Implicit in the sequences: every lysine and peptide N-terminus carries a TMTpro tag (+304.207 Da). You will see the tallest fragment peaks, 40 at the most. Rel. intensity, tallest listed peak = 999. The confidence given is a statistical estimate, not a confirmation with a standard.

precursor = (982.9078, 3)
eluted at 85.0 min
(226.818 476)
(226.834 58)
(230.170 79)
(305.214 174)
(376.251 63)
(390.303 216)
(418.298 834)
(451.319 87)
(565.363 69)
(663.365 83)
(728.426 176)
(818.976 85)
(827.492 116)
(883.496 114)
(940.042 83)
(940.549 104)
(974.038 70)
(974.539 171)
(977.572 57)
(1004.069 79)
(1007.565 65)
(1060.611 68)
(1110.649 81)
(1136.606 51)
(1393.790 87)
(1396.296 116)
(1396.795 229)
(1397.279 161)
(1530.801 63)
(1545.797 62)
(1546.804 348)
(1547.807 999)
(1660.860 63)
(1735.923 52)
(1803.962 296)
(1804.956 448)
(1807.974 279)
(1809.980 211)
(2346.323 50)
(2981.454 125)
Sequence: AATDNGGSLIKELQLVYNK, fairly confident
Modified residues: only the fixed ones; Formula: C113[13C]21H223N27[15N]6O39; Theoretical neutral mass: 2945.7008 Da; Error: +0.3 ppm; Share of listed intensity explained: 18%; Bond coverage: 10 of 18; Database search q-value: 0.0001; Neutral mass: 2945.702 Da
Fragment annotation:
(226.818 476) "?"
(226.834 58) "?"
(230.170 79) "?"
(305.214 174) "whole tag"
(376.251 63) "b1"
(390.303 216) "?"
(418.298 834) "?"
(451.319 87) "y1"
(565.363 69) "y2"
(663.365 83) "b4"
(728.426 176) "y3"
(818.976 85) "b11^2"
(827.492 116) "y4"
(883.496 114) "b12^2"
(940.042 83) "b13^2"
(940.549 104) "b13^2 M+1"
(974.038 70) "?"
(974.539 171) "?"
(977.572 57) "?"
(1004.069 79) "b14^2"
(1007.565 65) "?"
(1060.611 68) "b15^2"
(1110.649 81) "?"
(1136.606 51) "?"
(1393.790 87) "?"
(1396.296 116) "?"
(1396.795 229) "?"
(1397.279 161) "?"
(1530.801 63) "?"
(1545.797 62) "?"
(1546.804 348) "?"
(1547.807 999) "?"
(1660.860 63) "?"
(1735.923 52) "?"
(1803.962 296) "?"
(1804.956 448) "?"
(1807.974 279) "?"
(1809.980 211) "?"
(2346.323 50) "?"
(2981.454 125) "?"

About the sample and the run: Protein cleavage by trypsin. Instrument of acquisition: Orbitrap Fusion Lumos.